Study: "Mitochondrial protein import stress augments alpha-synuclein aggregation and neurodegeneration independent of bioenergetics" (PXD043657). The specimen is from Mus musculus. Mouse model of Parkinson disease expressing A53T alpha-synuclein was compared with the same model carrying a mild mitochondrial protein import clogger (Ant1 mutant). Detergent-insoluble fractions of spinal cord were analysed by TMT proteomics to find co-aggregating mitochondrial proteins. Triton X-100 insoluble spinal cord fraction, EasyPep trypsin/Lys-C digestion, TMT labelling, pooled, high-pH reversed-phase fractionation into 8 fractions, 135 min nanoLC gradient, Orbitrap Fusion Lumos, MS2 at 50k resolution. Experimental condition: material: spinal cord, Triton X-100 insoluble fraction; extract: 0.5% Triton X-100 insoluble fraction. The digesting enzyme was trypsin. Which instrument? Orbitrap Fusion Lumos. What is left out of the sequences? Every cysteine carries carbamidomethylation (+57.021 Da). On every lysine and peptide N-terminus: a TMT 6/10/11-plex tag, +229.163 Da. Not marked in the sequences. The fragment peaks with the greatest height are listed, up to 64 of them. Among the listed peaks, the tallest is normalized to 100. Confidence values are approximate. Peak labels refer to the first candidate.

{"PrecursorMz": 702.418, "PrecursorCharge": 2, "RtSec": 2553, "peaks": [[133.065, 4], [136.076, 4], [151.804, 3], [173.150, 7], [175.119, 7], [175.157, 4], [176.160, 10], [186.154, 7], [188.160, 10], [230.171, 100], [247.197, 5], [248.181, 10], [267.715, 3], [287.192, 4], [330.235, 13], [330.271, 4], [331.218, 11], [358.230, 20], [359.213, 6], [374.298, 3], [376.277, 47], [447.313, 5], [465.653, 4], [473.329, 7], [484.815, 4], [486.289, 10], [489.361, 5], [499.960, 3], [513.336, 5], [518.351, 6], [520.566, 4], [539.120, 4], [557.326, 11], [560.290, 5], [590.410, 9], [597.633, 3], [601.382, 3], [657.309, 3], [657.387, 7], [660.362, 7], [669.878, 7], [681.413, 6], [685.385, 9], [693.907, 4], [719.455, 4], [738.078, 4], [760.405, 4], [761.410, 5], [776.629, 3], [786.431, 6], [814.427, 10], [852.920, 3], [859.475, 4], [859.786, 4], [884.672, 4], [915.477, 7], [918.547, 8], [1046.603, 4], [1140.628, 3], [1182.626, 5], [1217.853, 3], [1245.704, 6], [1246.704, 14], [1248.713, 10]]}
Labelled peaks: 376.277 y1 +K, 489.361 y2 +L, 590.410 y3 +T, 719.455 y4 +E, 918.547 y6 +AQ, 1046.603 y7 +Q, 358.230 b1 +Q, 486.289 b2 +Q, 557.326 b3 +A, 685.385 b4 +Q, 814.427 b5 +E, 915.477 b6 +T, 330.235 a1, 657.387 a4, 786.431 a5, 693.907 precursor-NH3^2+, 230.171 tag ion
Call: QQAQETLK - 99%
PTMs: only the fixed ones
Chemical formula: C55[13C]8H108N14[15N]2O19
Calculated mass: 1402.8186 Da
Matched intensity: 52%
Bonds covered: 7 of 7
Neutral mass: 1402.821 Da
Order taken from the database: none